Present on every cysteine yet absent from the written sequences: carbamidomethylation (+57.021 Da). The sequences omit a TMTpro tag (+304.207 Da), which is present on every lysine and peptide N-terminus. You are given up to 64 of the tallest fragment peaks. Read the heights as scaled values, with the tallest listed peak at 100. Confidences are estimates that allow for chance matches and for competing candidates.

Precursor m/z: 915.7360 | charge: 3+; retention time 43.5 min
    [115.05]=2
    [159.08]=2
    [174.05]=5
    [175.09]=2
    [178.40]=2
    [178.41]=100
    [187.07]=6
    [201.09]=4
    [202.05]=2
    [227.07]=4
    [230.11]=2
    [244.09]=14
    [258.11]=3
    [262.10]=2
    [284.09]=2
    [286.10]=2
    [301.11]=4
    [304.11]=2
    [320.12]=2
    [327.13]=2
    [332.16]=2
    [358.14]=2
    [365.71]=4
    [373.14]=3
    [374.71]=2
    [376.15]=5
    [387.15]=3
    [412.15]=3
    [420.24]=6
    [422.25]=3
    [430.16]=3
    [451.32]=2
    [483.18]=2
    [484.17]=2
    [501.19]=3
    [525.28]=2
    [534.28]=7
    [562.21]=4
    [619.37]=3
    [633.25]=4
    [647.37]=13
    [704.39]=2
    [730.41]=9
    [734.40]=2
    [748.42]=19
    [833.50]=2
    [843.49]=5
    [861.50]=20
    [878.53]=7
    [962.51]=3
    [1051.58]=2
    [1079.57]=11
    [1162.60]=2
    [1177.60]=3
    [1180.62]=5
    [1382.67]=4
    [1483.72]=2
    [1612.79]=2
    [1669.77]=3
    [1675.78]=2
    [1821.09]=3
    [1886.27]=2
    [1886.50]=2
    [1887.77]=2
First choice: DNLTLW[+31.9898]TSDTQGDEAEAGEGGEN
Chance of being right: 90%
Mods: dioxidation on W6; Elemental formula: C105[13C]7H170N28[15N]2O50; Calculated mass: 2744.1858 Da; Mass error: +0.1 ppm; Intensity explained: 45%; Neutral mass: 2744.186 Da; Order taken from the database: S8-D9, Q11-E16, G18-E19, E22-N23
Assigned peaks: [(262.10, "y2"), (376.15, "y4"), (562.21, "y6"), (633.25, "y7"), (420.24, "b1"), (534.28, "b2"), (647.37, "b3"), (748.42, "b4"), (861.50, "b5"), (1079.57, "b6"), (1180.62, "b7"), (1382.67, "b9"), (1483.72, "b10"), (115.05, "y1-H2O"), (244.09, "y2-H2O"), (301.11, "y3-H2O"), (358.14, "y4-H2O"), (730.41, "b4-H2O"), (843.49, "b5-H2O"), (1162.60, "b7-H2O"), (619.37, "a3"), (833.50, "a5"), (1051.58, "a6"), (258.11, "int EAG"), (286.10, "int TSD-H2O"), (304.11, "int TSD"), (373.14, "int GDEA"), (387.15, "int EAGE"), (430.16, "int QGDE")]

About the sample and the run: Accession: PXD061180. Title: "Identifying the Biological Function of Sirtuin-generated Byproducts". Source organism: Homo sapiens. Sample conditions: strain: HCT116; material: cell lysate; extract: soluble fraction after 48-58 °C heat gradient; multiplexed treatments: water control, O-acetyl-ADP-ribose, ADP-ribose, nicotinamide, NAD, AMP (1 mM each). For digestion, trypsin was used. Peptides were fragmented with HCD and the spectra were recorded on Orbitrap Fusion Lumos.